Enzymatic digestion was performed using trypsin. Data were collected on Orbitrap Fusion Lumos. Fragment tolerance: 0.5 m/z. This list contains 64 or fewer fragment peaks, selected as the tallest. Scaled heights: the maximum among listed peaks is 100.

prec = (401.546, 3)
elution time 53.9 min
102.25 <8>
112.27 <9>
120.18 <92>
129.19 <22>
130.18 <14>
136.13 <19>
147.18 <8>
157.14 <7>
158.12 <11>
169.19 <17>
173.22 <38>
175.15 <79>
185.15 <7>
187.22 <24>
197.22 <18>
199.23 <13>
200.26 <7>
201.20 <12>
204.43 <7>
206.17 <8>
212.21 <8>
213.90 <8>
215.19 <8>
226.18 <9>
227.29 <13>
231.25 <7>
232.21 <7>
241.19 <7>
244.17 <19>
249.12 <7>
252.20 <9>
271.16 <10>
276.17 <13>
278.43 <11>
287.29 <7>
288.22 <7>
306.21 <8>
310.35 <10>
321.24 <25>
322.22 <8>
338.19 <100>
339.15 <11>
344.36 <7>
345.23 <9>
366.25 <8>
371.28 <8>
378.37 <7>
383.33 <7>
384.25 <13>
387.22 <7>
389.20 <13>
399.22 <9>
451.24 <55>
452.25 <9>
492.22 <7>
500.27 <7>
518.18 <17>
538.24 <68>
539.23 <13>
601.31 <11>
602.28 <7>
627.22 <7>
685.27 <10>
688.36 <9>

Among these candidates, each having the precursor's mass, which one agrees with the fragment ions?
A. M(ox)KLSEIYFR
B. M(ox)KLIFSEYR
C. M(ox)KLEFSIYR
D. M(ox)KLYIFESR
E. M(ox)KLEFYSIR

Candidate C.

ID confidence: 99%
Interpreted peaks:
m/z 338.19: y2
m/z 120.18: F immonium
m/z 175.15: y1
m/z 538.24: y4
m/z 451.24: y3
m/z 136.13: Y immonium
m/z 518.18: b4
m/z 276.17: b2
m/z 389.20: b3
m/z 539.23: y4 iso1
m/z 158.12: y1-NH3
m/z 685.27: y5
m/z 226.18: y3 2+
m/z 452.25: y3 iso1
m/z 371.28: b3-H2O
m/z 157.14: y1-H2O
m/z 500.27: b4-H2O